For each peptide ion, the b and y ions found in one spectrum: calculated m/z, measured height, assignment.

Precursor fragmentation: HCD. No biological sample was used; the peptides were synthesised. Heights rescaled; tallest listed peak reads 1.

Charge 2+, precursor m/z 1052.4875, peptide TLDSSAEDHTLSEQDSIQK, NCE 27
(147.113, 0.11) = y1 | (275.171, 0.30) = y2 | (475.287, 0.49) = y4 | (819.337, 0.22) = b8 | (847.416, 0.23) = y7 | (887.908, 1.00) = y16++ | (934.448, 0.50) = y8 | (945.422, 0.82) = y17++ | (956.396, 0.23) = b9 | (1047.532, 0.39) = y9 |
(1057.443, 0.23) = b10 | (1148.579, 0.33) = y10 | (1170.527, 0.20) = b11 | (1285.638, 0.27) = y11 | (1400.665, 0.29) = y12 | (1529.708, 0.40) = y13 | (1629.688, 0.41) = b15 | (1716.719, 0.24) = b16 | (1957.862, 0.18) = b18

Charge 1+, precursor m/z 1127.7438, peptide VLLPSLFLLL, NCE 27
(213.160, 0.04) = b2 | (326.244, 0.07) = b3 | (423.297, 0.02) = b4 | (505.338, 0.02) = y4 | (510.329, 0.12) = b5 | (618.422, 0.02) = y5 | (623.413, 0.24) = b6 | (770.481, 0.91) = b7 | (802.507, 0.71) = y7 | (883.565, 1.00) = b8 |
(915.591, 0.16) = y8 | (996.649, 0.37) = b9

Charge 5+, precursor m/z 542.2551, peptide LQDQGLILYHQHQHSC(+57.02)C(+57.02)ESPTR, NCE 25
(175.119, 0.04) = y1 | (187.113, 0.18) = y3++ | (230.629, 0.04) = y4++ | (242.150, 0.20) = b2 | (276.167, 0.04) = y2 | (357.177, 0.05) = b3 | (373.219, 0.86) = y3 | (375.166, 0.01) = y6++ | (460.251, 0.35) = y4 | (485.235, 0.04) = b4 |
(555.232, 0.10) = y13+++ | (567.227, 0.02) = y9++ | (571.294, 0.02) = b14+++ | (589.294, 0.05) = y5 | (609.586, 0.35) = y14+++ | (631.256, 0.02) = y10++ | (647.281, 0.87) = y15+++ | (653.648, 0.03) = b16+++ | (655.341, 0.28) = b6 | (655.349, 0.28) = b11++ |
(684.976, 1.00) = y16+++ | (699.786, 0.03) = y11++ | (706.991, 0.08) = b17+++ | (722.670, 0.06) = y17+++ | (741.678, 0.13) = y18+++ | (749.325, 0.02) = y6 | (750.006, 0.11) = b18+++ | (763.815, 0.01) = y12++ | (768.425, 0.05) = b7 | (779.016, 0.02) = b19+++ |
(832.344, 0.05) = y13++ | (913.876, 0.02) = y14++ | (996.387, 0.02) = y8

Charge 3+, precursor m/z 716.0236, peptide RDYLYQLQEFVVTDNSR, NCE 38
(175.119, 0.20) = y1 | (262.151, 0.10) = y2 | (272.135, 0.09) = b2 | (356.177, 0.07) = b5++ | (376.194, 0.72) = y3 | (420.206, 0.08) = b6++ | (435.199, 0.14) = b3 | (476.748, 0.05) = b7++ | (491.221, 0.22) = y4 | (540.777, 0.02) = b8++ |
(548.283, 0.73) = b4 | (592.269, 0.68) = y5 | (605.299, 0.08) = b9++ | (691.337, 1.00) = y6 | (711.346, 0.61) = b5 | (728.367, 0.12) = b11++ | (790.405, 0.49) = y7 | (839.405, 0.87) = b6 | (856.436, 0.02) = y14++ | (937.474, 0.39) = y8 |
(952.489, 0.27) = b7 | (1066.516, 0.30) = y9 | (1080.547, 0.16) = b8 | (1194.575, 0.10) = y10 | (1209.590, 0.29) = b9 | (1307.659, 0.03) = y11 | (1356.658, 0.07) = b10 | (1455.727, 0.02) = b11

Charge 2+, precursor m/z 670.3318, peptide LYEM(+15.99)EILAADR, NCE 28
(175.119, 0.52) = y1 | (277.155, 0.49) = b2 | (290.146, 0.17) = y2 | (361.183, 0.33) = y3 | (406.197, 0.21) = b3 | (432.220, 0.69) = y4 | (467.737, 0.07) = y8++ | (532.258, 0.32) = y9++ | (545.304, 0.95) = y5 | (553.233, 0.08) = b4 |
(613.790, 0.42) = y10++ | (658.388, 0.45) = y6 | (682.275, 0.19) = b5 | (787.431, 0.57) = y7 | (795.359, 0.15) = b6 | (908.443, 0.06) = b7 | (934.466, 0.54) = y8 | (1063.509, 1.00) = y9 | (1226.572, 0.17) = y10

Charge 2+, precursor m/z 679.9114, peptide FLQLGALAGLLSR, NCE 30
(175.119, 0.11) = y1 | (261.160, 0.33) = b2 | (262.151, 0.08) = y2 | (375.235, 0.08) = y3 | (389.218, 0.72) = b3 | (488.319, 0.04) = y4 | (502.302, 0.14) = b4 | (545.341, 0.43) = y5 | (549.835, 0.15) = y11++ | (559.324, 0.06) = b5 |
(606.377, 0.03) = y12++ | (616.378, 0.44) = y6 | (630.361, 0.12) = b6 | (729.462, 0.34) = y7 | (743.445, 0.07) = b7 | (800.499, 0.17) = y8 | (814.482, 0.05) = b8 | (857.520, 1.00) = y9 | (871.504, 0.03) = b9 | (970.604, 0.47) = y10 |
(1098.663, 0.21) = y11

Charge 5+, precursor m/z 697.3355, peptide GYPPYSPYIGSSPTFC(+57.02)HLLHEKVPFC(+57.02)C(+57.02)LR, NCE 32
(175.119, 0.09) = y1 | (221.092, 0.16) = b2 | (288.203, 0.02) = y2 | (318.145, 0.06) = b3 | (378.170, 0.01) = y5++ | (415.198, 0.03) = b4 | (426.696, 0.43) = y6++ | (448.234, 0.03) = y3 | (449.222, 0.01) = y10+++ | (476.231, 0.05) = y7++ |
(540.278, 0.03) = y8++ | (570.297, 0.03) = y13+++ | (578.261, 0.02) = b5 | (604.799, 0.04) = y9++ | (608.264, 0.13) = y4 | (623.641, 0.02) = y14+++ | (665.293, 0.09) = b6 | (672.664, 0.05) = y15+++ | (673.329, 0.23) = y10++ | (729.871, 0.07) = y11++ |
(738.697, 0.47) = y17+++ | (755.333, 0.08) = y5 | (767.708, 0.12) = y18+++ | (786.413, 0.05) = y12++ | (796.719, 0.04) = y19+++ | (815.726, 0.16) = y20+++ | (852.385, 1.00) = y6 | (854.942, 0.07) = y13++ | (925.409, 0.10) = b8 | (934.958, 0.10) = y14++ |
(951.454, 0.15) = y7 | (1008.492, 0.10) = y15++ | (1059.016, 0.06) = y16++ | (1079.549, 0.08) = y8 | (1107.542, 0.17) = y17++ | (1151.058, 0.04) = y18++ | (1194.574, 0.02) = y19++ | (1208.591, 0.03) = y9 | (1223.085, 0.05) = y20++ | (1345.650, 0.05) = y10

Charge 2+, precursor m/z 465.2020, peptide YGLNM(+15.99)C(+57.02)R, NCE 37
(175.119, 0.93) = y1 | (221.092, 0.85) = b2 | (335.150, 0.36) = y2 | (482.185, 0.23) = y3 | (596.228, 1.00) = y4 | (709.312, 0.27) = y5 | (766.333, 0.98) = y6

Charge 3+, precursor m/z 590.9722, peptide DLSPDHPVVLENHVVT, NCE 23
(110.071, 0.01) = imm H | (120.066, 0.05) = y1 | (219.134, 0.02) = y2 | (229.118, 0.31) = b2 | (316.150, 0.12) = b3 | (406.219, 0.01) = y7++ | (413.203, 0.01) = b4 | (431.209, 0.01) = b8++ | (455.753, 0.01) = y8++ | (480.743, 0.01) = b9++ |
(537.285, 0.01) = b10++ | (553.814, 0.01) = y10++ | (569.304, 0.01) = y5 | (622.343, 0.02) = y11++ | (665.289, 0.01) = b6 | (679.857, 0.02) = y12++ | (698.347, 0.02) = y6 | (727.357, 0.01) = b13++ | (728.383, 0.46) = y13++ | (771.899, 1.00) = y14++ |
(776.891, 0.03) = b14++ | (811.431, 0.02) = y7 | (826.426, 0.07) = b15++ | (861.410, 0.01) = b8 | (910.499, 0.01) = y8 | (960.479, 0.01) = b9 | (1106.620, 0.02) = y10

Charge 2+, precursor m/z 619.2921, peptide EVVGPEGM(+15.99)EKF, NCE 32
(166.086, 0.11) = y1 | (229.118, 0.77) = b2 | (294.181, 0.09) = y2 | (328.187, 0.06) = b3 | (385.208, 0.03) = b4 | (423.224, 0.05) = y3 | (427.192, 0.60) = y7++ | (455.702, 0.27) = y8++ | (505.237, 0.13) = y9++ | (570.259, 0.04) = y4 |
(611.304, 0.01) = b6 | (627.281, 0.32) = y5 | (756.323, 0.13) = y6 | (853.376, 0.43) = y7 | (910.398, 1.00) = y8 | (1009.466, 0.41) = y9

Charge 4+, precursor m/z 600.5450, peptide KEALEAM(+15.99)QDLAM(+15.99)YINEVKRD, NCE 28
(134.045, 0.57) = y1 | (258.145, 0.13) = b2 | (290.146, 0.09) = y2 | (321.676, 0.08) = b6++ | (329.182, 0.07) = b3 | (395.194, 0.18) = b7++ | (395.197, 0.18) = y9+++ | (418.241, 0.08) = y3 | (442.266, 0.22) = b4 | (516.737, 0.25) = b9++ |
(518.775, 0.12) = y8++ | (571.309, 0.38) = b5 | (586.611, 0.18) = y14+++ | (592.292, 0.79) = y9++ | (610.290, 0.20) = y15+++ | (627.811, 1.00) = y10++ | (642.346, 0.77) = b6 | (684.353, 0.75) = y11++ | (741.867, 0.59) = y12++ | (760.395, 0.15) = y6 |
(789.381, 0.22) = b7 | (805.896, 0.47) = y13++ | (873.479, 0.09) = y7 | (1032.467, 0.10) = b9

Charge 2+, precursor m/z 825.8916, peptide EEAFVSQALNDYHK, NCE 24
(147.113, 0.05) = y1 | (259.092, 0.09) = b2 | (284.172, 0.08) = y2 | (330.130, 0.24) = b3 | (447.235, 0.09) = y3 | (477.198, 0.24) = b4 | (494.746, 0.01) = y8++ | (538.262, 0.05) = y9++ | (562.262, 0.07) = y4 | (576.266, 0.16) = b5 |
(587.796, 0.07) = y10++ | (661.330, 0.20) = y11++ | (663.298, 0.03) = b6 | (676.305, 0.17) = y5 | (696.849, 0.32) = y12++ | (752.839, 0.01) = b13++ | (761.370, 0.04) = y13++ | (789.389, 0.19) = y6 | (791.357, 0.03) = b7 | (860.426, 0.27) = y7 |
(862.394, 0.06) = b8 | (975.478, 0.03) = b9 | (988.485, 0.15) = y8 | (1075.517, 1.00) = y9 | (1089.521, 0.01) = b10 | (1174.585, 0.39) = y10 | (1204.548, 0.02) = b11 | (1321.654, 0.11) = y11 | (1367.611, 0.01) = b12 | (1392.691, 0.06) = y12 |
(1504.670, 0.04) = b13